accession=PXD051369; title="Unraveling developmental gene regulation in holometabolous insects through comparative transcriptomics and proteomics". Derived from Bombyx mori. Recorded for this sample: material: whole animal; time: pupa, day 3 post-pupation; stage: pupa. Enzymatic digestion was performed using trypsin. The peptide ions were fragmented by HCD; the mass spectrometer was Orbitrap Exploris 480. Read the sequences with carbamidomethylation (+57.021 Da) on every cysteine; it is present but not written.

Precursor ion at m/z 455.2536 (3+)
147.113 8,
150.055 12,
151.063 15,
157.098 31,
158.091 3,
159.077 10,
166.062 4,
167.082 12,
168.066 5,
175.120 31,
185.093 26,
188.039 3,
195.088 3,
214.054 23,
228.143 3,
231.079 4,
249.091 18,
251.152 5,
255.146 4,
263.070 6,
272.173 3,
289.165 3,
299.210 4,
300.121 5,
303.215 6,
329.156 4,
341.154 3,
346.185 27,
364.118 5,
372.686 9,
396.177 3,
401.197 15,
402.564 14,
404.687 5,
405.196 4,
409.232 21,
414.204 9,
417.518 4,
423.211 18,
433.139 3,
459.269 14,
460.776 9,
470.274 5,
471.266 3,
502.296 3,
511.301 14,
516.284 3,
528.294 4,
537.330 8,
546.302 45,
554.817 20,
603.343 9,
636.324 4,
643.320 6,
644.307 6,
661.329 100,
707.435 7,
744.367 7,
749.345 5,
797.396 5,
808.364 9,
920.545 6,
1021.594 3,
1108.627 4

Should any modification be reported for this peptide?
Yes, report acetylation on K9.

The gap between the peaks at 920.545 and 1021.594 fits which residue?
The gap equals 101.049 and corresponds to threonine (T), which has a residue mass of 101.048.

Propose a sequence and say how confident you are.
SAPSTGGVK(ac)KPHR
Assignment confidence: 0.85
Could also be: none close

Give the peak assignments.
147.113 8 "n/a",
150.055 12 "n/a",
151.063 15 "n/a",
157.098 31 "n/a",
158.091 3 "y(1)-NH3+",
159.077 10 "b(2)+",
166.062 4 "n/a",
167.082 12 "n/a",
168.066 5 "n/a",
175.120 31 "y(1)+",
185.093 26 "n/a",
188.039 3 "n/a",
195.088 3 "n/a",
214.054 23 "n/a",
228.143 3 "n/a",
231.079 4 "n/a",
249.091 18 "n/a",
251.152 5 "n/a",
255.146 4 "n/a",
263.070 6 "n/a",
272.173 3 "n/a",
289.165 3 "n/a",
299.210 4 "n/a",
300.121 5 "n/a",
303.215 6 "n/a",
329.156 4 "n/a",
341.154 3 "n/a",
346.185 27 "n/a",
364.118 5 "n/a",
372.686 9 "n/a",
396.177 3 "n/a",
401.197 15 "n/a",
402.564 14 "y(11)+++",
404.687 5 "n/a",
405.196 4 "n/a",
409.232 21 "y(3)+",
414.204 9 "n/a",
417.518 4 "n/a",
423.211 18 "n/a",
433.139 3 "n/a",
459.269 14 "n/a",
460.776 9 "y(8)++",
470.274 5 "n/a",
471.266 3 "n/a",
502.296 3 "y(9)-H2O++",
511.301 14 "y(9)++",
516.284 3 "n/a",
528.294 4 "n/a",
537.330 8 "y(4)+",
546.302 45 "y(10)-NH3++",
554.817 20 "y(10)++",
603.343 9 "y(11)++",
636.324 4 "n/a",
643.320 6 "n/a",
644.307 6 "n/a",
661.329 100 "n/a",
707.435 7 "y(5)+",
744.367 7 "n/a",
749.345 5 "n/a",
797.396 5 "n/a",
808.364 9 "n/a",
920.545 6 "y(8)+",
1021.594 3 "y(9)+",
1108.627 4 "y(10)+"